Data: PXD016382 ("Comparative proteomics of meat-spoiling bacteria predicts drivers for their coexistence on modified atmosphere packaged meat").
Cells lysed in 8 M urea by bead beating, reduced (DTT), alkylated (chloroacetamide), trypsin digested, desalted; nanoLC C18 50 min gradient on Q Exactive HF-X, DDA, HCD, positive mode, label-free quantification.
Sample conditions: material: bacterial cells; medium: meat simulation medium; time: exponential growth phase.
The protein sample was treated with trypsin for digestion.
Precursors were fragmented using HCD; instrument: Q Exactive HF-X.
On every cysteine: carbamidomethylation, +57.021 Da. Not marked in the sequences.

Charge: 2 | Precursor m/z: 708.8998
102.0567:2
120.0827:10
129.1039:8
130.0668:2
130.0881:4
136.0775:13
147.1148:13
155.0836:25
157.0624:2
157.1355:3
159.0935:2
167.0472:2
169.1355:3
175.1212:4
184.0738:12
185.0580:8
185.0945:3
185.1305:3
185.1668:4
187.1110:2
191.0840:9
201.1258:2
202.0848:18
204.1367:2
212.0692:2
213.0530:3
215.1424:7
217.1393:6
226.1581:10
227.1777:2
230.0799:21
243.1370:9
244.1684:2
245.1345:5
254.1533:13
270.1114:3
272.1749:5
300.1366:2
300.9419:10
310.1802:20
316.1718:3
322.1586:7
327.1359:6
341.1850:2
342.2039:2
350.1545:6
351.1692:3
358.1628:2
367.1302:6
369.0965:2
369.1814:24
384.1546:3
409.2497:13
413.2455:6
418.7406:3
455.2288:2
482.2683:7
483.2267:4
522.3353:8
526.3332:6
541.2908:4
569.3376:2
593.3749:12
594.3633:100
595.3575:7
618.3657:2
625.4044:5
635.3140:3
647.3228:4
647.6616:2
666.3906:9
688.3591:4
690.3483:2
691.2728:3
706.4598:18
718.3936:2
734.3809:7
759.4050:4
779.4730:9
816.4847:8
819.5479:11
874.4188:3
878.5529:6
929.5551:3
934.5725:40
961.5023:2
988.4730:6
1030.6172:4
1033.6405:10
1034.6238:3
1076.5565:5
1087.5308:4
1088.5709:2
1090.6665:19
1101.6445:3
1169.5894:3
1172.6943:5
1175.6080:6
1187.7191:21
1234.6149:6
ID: NDPGVDILAIVYK (prob. 0.99)
PTMs: none
Molecular formula: C65H105N15O20
Monoisotopic mass: 1415.7660 Da
Protein match: Ribonuclease R (rnr, A0AAW9JXW4)
Residues: 219-231
Protein's organism: Carnobacterium maltaromaticum
Observed mass: 1415.785 Da
Residues whose order the peaks leave open: N1-D2
Fragment assignments: 129.1039 [y1-H2O], 130.0881 [y1-NH3], 136.0775 [immonium Y], 147.1148 [y1], 155.0836 [int(PG)], 157.1355 [int(LA-CO)], 185.1305 [int(LA)], 202.0848 [a2], 212.0692 [b2-H2O], 213.0530 [b2-NH3], 227.1777 [int(IL)], 230.0799 [b2], 254.1533 [int(PGV)], 270.1114 [int(DPG)], 310.1802 [y2], 327.1359 [b3], 342.2039 [int(DIL)], 367.1302 [b4-NH3], 369.1814 [int(DPGV)], 384.1546 [b4], 409.2497 [y3], 413.2455 [int(DILA)], 455.2288 [a5], 482.2683 [int(PGVDI)], 483.2267 [b5], 522.3353 [y4], 593.3749 [y5], 594.3633 [y11^2+], 706.4598 [y6], 819.5479 [y7], 934.5725 [y8], 1033.6405 [y9], 1090.6665 [y10], 1187.7191 [y11]
Probable second peptide in the scan: YWASLGDVFVNDAFGTAHR [z=3] - 175.1212 [y1], 350.1545 [b2], 541.2908 [y5], 688.3591 [y6], 759.4050 [y7], 988.4730 [y9], 1234.6149 [y11]